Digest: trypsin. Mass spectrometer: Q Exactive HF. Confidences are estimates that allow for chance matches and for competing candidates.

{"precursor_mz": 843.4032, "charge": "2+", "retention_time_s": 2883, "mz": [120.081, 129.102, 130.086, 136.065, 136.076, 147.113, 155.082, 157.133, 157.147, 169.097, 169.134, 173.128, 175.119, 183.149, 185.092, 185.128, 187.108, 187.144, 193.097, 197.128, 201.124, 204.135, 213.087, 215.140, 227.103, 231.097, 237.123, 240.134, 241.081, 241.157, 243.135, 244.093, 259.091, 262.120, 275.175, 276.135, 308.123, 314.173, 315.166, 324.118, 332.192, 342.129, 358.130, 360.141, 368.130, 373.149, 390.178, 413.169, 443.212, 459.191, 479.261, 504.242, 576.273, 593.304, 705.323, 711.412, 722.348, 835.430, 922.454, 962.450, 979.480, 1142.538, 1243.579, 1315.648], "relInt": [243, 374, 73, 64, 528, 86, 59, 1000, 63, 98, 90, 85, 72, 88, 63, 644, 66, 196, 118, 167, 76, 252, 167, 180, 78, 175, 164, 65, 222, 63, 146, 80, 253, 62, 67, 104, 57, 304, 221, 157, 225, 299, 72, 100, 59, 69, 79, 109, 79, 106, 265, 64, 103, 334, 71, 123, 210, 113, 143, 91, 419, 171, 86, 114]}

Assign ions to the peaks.
157.133 [a2]; 185.128 [b2]; 136.076 [immonium Y]; 979.480 [y9]; 129.102 [y1-H2O]; 593.304 [y5]; 314.173 [b3]; 342.129 [int EET-H2O]; 479.261 [y4]; 259.091 [int EE]; 204.135 [y2]; 120.081 [immonium F]; 332.192 [y3]; 241.081 [int EE-H2O]; 315.166 [y3-NH3]; 722.348 [y6]; 215.140 [int IE-CO]; 231.097 [int ET]; 1142.538 [y10]; 213.087 [int ET-H2O]; 243.135 [int IE]; 922.454 [y8]; 835.430 [y7]; 276.135 [int FQ]; 576.273 [y5-NH3]; 360.141 [int EET]; 962.450 [y9-NH3]; 1243.579 [y11]; 147.113 [y1]; 173.128 [int SL-CO]; 244.093 [int EN]; 390.178 [int NFQ]; 443.212 [b4]; 201.124 [int SL]; 130.086 [y1-NH3]; 705.323 [y6-NH3]; 187.108 [y2-NH3]; 504.242 [int LENF]; 262.120 [int NF]; 308.123 [int YGS]

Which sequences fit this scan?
{"AIEETYGSLENFQGK": 0.99}

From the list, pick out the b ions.
b2, b3 and b4.

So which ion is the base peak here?
The peak at m/z 157.133 comes from a2, that is, the first 2 residues (AI), charge 1+, minus CO.

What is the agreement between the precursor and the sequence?
That is an error of -1.5 ppm, since the calculated m/z is 843.4045.